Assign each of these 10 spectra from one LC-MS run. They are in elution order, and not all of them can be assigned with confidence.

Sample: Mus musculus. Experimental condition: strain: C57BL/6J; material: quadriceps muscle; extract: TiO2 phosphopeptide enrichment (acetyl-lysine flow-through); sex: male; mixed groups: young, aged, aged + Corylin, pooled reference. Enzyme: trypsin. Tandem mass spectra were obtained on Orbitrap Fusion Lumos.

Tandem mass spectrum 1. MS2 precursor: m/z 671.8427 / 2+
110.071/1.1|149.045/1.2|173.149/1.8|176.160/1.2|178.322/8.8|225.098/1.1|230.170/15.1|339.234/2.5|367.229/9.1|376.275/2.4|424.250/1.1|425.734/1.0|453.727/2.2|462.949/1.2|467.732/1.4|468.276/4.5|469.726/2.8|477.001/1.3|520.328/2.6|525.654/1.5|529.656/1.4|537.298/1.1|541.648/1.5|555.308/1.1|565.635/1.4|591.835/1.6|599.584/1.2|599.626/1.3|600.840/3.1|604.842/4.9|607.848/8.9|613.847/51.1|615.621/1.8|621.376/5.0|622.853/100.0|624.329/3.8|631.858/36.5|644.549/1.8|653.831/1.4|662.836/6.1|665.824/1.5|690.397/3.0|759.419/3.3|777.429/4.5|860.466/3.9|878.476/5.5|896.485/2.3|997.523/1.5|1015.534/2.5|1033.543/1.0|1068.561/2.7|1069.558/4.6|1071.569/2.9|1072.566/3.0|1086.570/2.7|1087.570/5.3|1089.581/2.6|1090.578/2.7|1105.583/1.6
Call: (+229.16)-HTSS(+79.97)TGSK(+229.16)
Certainty: fairly high, 95%
Observed mass: 1341.671 Da
Matched peaks: 622.853 parent-H3PO4^2 | 230.170 intact tag | 367.229 b1 | 662.836 parent-H2O^2 | 878.476 y7-H3PO4 | 621.376 y4 | 777.429 y6-H3PO4 | 468.276 b2 | 624.329 b4-H3PO4 | 690.397 y5-H3PO4 | 520.328 y3 | 339.234 a1 | 376.275 y1 | 555.308 b3 | 537.298 b3-H2O | 110.071 imm H

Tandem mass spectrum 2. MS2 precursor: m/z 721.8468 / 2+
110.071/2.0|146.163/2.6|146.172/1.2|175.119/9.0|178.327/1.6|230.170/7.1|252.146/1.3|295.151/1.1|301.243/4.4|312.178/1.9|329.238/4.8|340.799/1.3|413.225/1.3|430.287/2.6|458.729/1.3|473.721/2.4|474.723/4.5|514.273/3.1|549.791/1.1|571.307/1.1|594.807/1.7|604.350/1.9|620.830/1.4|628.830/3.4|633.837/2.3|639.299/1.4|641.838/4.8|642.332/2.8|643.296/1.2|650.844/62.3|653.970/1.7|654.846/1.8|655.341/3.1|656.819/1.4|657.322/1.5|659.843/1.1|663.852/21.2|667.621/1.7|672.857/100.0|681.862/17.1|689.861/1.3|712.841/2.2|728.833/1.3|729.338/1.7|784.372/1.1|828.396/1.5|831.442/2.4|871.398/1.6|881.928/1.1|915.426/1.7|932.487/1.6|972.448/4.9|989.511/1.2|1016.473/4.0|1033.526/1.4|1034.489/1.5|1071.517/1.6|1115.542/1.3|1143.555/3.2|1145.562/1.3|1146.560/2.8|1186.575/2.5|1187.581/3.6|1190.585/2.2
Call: (+229.16)-VTSSGTS(+79.97)TTHR
Certainty: low, 60%
Lower-ranked matches: (+229.16)-VTSSGT(+79.97)STTHR, very low, 30%
Observed mass: 1441.679 Da
Matched peaks (best match): 672.857 parent-H3PO4^2 | 175.119 y1 | 230.170 intact tag | 329.238 b1 | 301.243 a1 | 1016.473 y10-H3PO4 | 514.273 y4 | 430.287 b2 | 831.442 b7-H3PO4 | 712.841 parent-H2O^2 | 110.071 imm H | 604.350 b4 | 312.178 y2 | 915.426 y9-H3PO4 | 932.487 b8-H3PO4 | 828.396 y8-H3PO4 | 413.225 y3 | 295.151 y2-NH3

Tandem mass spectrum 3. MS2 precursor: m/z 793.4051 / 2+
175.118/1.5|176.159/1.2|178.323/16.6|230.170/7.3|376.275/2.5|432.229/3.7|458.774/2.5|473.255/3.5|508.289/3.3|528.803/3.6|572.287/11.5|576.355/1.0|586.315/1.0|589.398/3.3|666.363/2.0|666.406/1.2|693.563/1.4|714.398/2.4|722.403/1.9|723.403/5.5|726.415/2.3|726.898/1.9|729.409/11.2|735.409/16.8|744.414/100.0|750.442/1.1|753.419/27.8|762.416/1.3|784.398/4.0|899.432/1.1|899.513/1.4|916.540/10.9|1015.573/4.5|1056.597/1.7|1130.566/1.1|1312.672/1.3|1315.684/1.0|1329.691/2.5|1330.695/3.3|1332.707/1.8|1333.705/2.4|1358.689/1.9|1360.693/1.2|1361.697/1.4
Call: (+229.16)-SDGT(+79.97)PTEGK(+229.16)R
Certainty: high, 99%
Observed mass: 1584.796 Da
Matched peaks: 744.414 parent-H3PO4^2 | 572.287 b4-H3PO4 | 916.540 y6 | 230.170 intact tag | 784.398 parent-H2O^2 | 432.229 b2 | 528.803 y8-H3PO4^2 | 589.398 y3 | 458.774 y6^2 | 1056.597 y8-H3PO4 | 175.118 y1 | 899.513 y6-NH3 | 899.432 b7-H3PO4 | 586.315 y9-H3PO4^2

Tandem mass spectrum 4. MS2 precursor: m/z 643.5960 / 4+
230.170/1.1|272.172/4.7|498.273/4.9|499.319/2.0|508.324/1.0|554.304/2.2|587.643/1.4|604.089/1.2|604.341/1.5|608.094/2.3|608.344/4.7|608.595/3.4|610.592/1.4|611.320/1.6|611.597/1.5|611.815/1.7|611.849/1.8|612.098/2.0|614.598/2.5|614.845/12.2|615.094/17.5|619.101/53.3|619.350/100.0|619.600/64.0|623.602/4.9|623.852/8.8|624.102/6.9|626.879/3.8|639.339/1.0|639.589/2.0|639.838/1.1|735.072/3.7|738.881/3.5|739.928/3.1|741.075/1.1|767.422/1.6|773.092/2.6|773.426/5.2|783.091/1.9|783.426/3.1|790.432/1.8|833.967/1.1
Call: (+229.16)-K(+229.16)GS(+79.97)GARPASPESTPRPGQPR
Certainty: low, 55%
Lower-ranked matches: (+229.16)-K(+229.16)GSGARPAS(+79.97)PESTPRPGQPR, very low, 35%
Observed mass: 2570.355 Da
Matched peaks (best match): 619.350 parent-H3PO4^4+i | 619.600 parent-H3PO4^4+2i | 619.101 parent-H3PO4^4 | 498.273 y9^2 | 272.172 y2 | 626.879 b9-H3PO4^2 | 738.881 y14^2 | 739.928 b11-H3PO4^2 | 554.304 y5 | 499.319 b6-H3PO4^2 | 639.589 parent-NH3^4+i | 790.432 y7-NH3 | 611.320 y11^2 | 587.643 y17^3 | 639.838 parent-NH3^4+2i | 833.967 b13-H3PO4^2 | 230.170 intact tag | 639.339 parent-NH3^4

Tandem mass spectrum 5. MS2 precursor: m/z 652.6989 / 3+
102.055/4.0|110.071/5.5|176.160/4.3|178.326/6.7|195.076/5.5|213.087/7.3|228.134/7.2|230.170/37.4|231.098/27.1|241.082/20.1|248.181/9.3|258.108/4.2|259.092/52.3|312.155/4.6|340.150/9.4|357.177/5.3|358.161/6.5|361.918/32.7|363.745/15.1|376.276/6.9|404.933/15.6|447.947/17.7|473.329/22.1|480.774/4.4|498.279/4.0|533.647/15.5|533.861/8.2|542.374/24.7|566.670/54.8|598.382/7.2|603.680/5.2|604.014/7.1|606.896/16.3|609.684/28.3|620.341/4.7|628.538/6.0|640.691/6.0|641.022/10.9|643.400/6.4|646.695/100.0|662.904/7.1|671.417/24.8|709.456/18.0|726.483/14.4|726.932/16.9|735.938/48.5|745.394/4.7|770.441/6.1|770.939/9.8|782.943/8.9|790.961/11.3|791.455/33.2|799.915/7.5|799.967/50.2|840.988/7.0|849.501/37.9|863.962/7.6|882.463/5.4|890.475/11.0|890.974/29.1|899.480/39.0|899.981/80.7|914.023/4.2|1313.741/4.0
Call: (+229.16)-SFFLPELS(+79.97)PRPK(+229.16)
Certainty: fairly high, 85%
Observed mass: 1955.075 Da
Matched peaks: 646.695 parent-H2O^3 | 230.170 intact tag | 473.329 y2 | 709.456 y4-NH3 | 363.745 y4^2 | 726.483 y4 | 376.276 y1 | 498.279 y10^3 | 102.055 imm E

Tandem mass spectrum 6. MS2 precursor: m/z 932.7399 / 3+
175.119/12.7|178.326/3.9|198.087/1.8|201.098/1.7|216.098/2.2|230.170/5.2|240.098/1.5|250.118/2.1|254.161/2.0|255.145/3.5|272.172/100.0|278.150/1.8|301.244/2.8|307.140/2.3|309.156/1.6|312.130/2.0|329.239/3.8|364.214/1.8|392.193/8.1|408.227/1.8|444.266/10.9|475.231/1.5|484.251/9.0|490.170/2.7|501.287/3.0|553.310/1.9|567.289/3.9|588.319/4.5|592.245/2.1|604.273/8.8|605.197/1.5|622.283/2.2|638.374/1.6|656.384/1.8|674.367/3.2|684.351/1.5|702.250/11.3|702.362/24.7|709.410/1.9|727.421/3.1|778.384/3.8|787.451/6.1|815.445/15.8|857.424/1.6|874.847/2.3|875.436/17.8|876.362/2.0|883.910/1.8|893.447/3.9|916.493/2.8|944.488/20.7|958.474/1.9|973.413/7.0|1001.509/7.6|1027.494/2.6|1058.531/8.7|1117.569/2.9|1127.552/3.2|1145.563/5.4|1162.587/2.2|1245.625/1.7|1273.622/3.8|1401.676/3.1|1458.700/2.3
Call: (+229.16)-VDGSNLEGGSQQGPST(+79.97)PPNT(+79.97)PDPR
Certainty: medium, 75%
Lower-ranked matches: (+229.16)-VDGSNLEGGSQQGPS(+79.97)TPPNT(+79.97)PDPR, very low, 25%
Observed mass: 2795.198 Da
Matched peaks (best match): 272.172 y2 | 702.362 b5 | 944.488 b7 | 875.436 y8-H3PO4 | 815.445 b6 | 175.119 y1 | 702.250 PPNT(+79.97)PD internal | 444.266 b2 | 484.251 y4 | 1058.531 b9 | 1001.509 b8 | 973.413 y8 | 787.451 a6 | 1145.563 b10 | 230.170 intact tag | 588.319 b4 | 567.289 y5-H3PO4 | 329.239 b1 | 1273.622 b11 | 778.384 y7-H3PO4 | 255.145 y2-NH3 | 1127.552 b10-H2O | 674.367 a5 | 1401.676 b12 | 501.287 b3 | 1117.569 a10 | 301.244 a1 | 916.493 a7 | 490.170 T(+79.97)PPN internal | 1458.700 b13 | 216.098 SQ internal | 254.161 y2-H2O | 876.362 y7 | 198.087 SQ-H2O internal | 1245.625 a11 | 309.156 PPN internal | 684.351 b5-H2O | 605.197 PNT(+79.97)PD internal

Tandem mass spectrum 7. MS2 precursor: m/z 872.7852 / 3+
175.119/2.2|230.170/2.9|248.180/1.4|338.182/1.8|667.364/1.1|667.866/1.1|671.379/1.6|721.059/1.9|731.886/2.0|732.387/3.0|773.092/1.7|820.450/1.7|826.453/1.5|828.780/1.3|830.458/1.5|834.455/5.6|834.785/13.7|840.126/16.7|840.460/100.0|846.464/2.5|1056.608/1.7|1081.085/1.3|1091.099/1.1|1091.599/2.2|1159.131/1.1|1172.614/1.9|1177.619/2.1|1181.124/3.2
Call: (+229.16)-EGK(+229.16)GPEERPSSVLS(+79.97)SLSYR
Certainty: very low, 20%
Lower-ranked matches: (+229.16)-EGK(+229.16)GPEERPSSVLSS(+79.97)LSYR, very low, 20%; (+229.16)-EGK(+229.16)GPEERPSS(+79.97)VLSSLSYR, very low, 20%; (+229.16)-EGK(+229.16)GPEERPS(+79.97)SVLSSLSYR, very low, 15%
Observed mass: 2615.334 Da
Matched peaks (best match): 840.126 parent-H3PO4^3 | 732.387 y13-H3PO4^2+i | 230.170 intact tag | 175.119 y1 | 1091.599 b17-H3PO4^2+i | 1177.619 y11-H3PO4 | 731.886 y13-H3PO4^2 | 1172.614 b18-H3PO4^2 | 338.182 y2 | 1056.608 b6 | 671.379 b8^2 | 667.866 y12-H3PO4^2+i | 667.364 y12-H3PO4^2 | 1091.099 b17-H3PO4^2

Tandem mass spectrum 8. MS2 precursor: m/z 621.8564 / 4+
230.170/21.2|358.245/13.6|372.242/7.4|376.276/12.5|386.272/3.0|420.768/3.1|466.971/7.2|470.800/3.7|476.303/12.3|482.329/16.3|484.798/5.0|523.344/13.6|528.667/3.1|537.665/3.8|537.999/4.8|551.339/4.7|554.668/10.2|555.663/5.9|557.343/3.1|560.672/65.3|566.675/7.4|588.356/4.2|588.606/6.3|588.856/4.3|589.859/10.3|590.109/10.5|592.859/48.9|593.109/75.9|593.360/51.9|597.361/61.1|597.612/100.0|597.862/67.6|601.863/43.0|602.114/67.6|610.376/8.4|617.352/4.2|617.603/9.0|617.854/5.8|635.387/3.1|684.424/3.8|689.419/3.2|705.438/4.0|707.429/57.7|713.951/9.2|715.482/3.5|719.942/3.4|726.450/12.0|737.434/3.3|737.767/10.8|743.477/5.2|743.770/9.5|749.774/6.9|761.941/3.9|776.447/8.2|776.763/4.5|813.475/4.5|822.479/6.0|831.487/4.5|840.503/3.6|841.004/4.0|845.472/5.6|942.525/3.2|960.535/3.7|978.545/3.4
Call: (+229.16)-RLPFPQTK(+229.16)PSS(+79.97)PSFK(+229.16)
Certainty: fairly high, 85%
Lower-ranked matches: (+229.16)-RLPFPQTK(+229.16)PS(+79.97)SPSFK(+229.16), very low, 10%
Observed mass: 2483.396 Da
Matched peaks (best match): 597.612 parent-H3PO4^4+i | 597.862 parent-H3PO4^4+2i | 597.361 parent-H3PO4^4 | 707.429 y4 | 230.170 intact tag | 482.329 b2-NH3 | 523.344 y2 | 376.276 y1 | 476.303 b8^3 | 726.450 b4-NH3 | 713.951 b8^2 | 617.603 parent-NH3^4 | 610.376 y3 | 776.447 y5-H3PO4 | 372.242 b4^2 | 822.479 y11-H3PO4^2 | 617.854 parent-NH3^4+i | 743.477 b4 | 484.798 b6^2 | 537.999 b10^3+i | 617.352 parent-H2O^4 | 841.004 b11-H3PO4^2+i | 705.438 b8-NH3^2 | 537.665 b10^3 | 684.424 PQTK(+229.16) internal | 960.535 y7-H3PO4 | 840.503 b11-H3PO4^2 | 715.482 a4 | 689.419 y4-H2O | 420.768 b5^2 | 386.272 b1

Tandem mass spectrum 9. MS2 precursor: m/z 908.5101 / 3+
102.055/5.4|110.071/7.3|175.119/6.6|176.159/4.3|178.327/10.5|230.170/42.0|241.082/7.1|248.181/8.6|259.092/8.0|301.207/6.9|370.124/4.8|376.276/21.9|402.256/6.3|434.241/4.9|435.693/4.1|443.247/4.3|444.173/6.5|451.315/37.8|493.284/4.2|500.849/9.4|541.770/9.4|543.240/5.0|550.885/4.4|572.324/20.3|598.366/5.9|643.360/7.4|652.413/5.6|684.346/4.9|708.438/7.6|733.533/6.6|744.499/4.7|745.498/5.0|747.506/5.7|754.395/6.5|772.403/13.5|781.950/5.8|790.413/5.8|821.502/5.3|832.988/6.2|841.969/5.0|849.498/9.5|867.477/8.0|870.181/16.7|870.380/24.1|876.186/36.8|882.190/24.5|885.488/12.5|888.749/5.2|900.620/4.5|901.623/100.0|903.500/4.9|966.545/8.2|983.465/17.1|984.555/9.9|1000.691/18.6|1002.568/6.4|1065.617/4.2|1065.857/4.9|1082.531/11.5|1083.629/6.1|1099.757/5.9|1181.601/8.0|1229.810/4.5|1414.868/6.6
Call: (+229.16)-ATS(+79.97)TAELVVQGEEVVPAK(+229.16)K(+229.16)
Certainty: low, 55%
Lower-ranked matches: (+229.16)-ATST(+79.97)AELVVQGEEVVPAK(+229.16)K(+229.16), low, 40%
Observed mass: 2722.508 Da
Matched peaks (best match): 901.623 y4 | 230.170 intact tag | 451.315 y4^2 | 870.380 b6 | 376.276 y1 | 572.324 b4-H3PO4 | 1000.691 y5 | 983.465 b7 | 772.403 b6-H3PO4 | 885.488 b7-H3PO4 | 1082.531 b8 | 984.555 b8-H3PO4 | 500.849 y5^2 | 1181.601 b9 | 259.092 EE internal | 643.360 b5-H3PO4 | 241.082 EE-H2O internal | 301.207 b1 | 733.533 y2 | 1414.868 y9 | 444.173 QGEE internal | 402.256 b2 | 1083.629 b9-H3PO4 | 1099.757 y6 | 102.055 imm E | 821.502 y11^2

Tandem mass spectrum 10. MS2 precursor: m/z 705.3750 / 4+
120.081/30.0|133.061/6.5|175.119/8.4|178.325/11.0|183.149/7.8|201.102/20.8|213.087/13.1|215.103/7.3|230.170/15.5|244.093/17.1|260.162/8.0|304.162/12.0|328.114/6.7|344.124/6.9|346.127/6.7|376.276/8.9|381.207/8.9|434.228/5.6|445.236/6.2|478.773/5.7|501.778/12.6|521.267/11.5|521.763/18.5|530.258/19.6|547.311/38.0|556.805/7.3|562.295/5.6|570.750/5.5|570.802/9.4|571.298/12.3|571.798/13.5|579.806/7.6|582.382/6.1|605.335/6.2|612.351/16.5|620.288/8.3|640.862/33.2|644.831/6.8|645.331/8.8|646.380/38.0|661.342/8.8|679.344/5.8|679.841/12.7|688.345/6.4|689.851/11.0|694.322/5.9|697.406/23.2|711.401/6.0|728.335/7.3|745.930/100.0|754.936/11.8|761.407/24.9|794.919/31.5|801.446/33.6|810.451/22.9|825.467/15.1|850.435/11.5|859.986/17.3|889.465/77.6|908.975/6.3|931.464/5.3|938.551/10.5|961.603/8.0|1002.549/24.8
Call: (+229.16)-M(+15.99)GLVDQLVEPLGPGIK(+229.16)S(+79.97)PEER
Certainty: high, 99%
Observed mass: 2817.471 Da
Matched peaks: 745.930 y12-H3PO4^2 | 889.465 b6 | 646.380 b4 | 547.311 b3 | 640.862 y10-H3PO4^2 | 794.919 y12^2 | 761.407 b5 | 1002.549 b7 | 697.406 y11-H3PO4^2 | 810.451 y13-H3PO4^2 | 530.258 y4 | 859.986 y14-H3PO4^2 | 244.093 DQ internal | 612.351 y9-H3PO4^2 | 230.170 intact tag | 825.467 b6-CH4SO | 304.162 y2 | 850.435 y13-H2O^2 | 689.851 y10^2 | 938.551 b7-CH4SO | 661.342 y9^2 | 175.119 y1 | 215.103 VD internal | 908.975 y14^2 | 582.382 b4-CH4SO | 478.773 y6-H3PO4^2 | 434.228 b2